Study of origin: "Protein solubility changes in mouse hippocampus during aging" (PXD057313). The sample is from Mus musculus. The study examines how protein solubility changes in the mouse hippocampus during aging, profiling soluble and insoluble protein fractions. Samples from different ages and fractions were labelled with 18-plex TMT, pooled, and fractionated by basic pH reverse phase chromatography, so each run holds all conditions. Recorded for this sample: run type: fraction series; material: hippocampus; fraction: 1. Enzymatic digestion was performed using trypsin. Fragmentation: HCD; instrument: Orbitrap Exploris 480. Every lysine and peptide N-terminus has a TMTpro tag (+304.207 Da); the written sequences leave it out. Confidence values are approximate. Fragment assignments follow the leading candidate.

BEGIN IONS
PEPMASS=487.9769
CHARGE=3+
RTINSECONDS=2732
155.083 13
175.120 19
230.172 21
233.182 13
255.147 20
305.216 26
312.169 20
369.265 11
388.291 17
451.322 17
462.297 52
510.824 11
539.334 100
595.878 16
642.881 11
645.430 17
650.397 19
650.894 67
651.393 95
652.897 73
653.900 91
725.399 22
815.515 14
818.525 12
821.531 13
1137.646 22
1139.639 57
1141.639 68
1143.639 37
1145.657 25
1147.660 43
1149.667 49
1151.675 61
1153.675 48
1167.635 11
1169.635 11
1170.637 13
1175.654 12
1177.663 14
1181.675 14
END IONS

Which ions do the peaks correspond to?
175.120 (y(1)+); 539.334 (y(5)+); 725.399 (y(7)+); 369.265 (b(1)++); 462.297 (b(3)++); 510.824 (b(4)++); 595.878 (b(6)++); 255.147 (y(2)-NH3+); 312.169 (y(3)-NH3+); 305.216 (whole tag)

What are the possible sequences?
KGEPLGPR
Confidence: 99%
Next best: none close

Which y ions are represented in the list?
y1, y5 and y7.

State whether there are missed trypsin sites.
The number of missed sites is 1: after K1.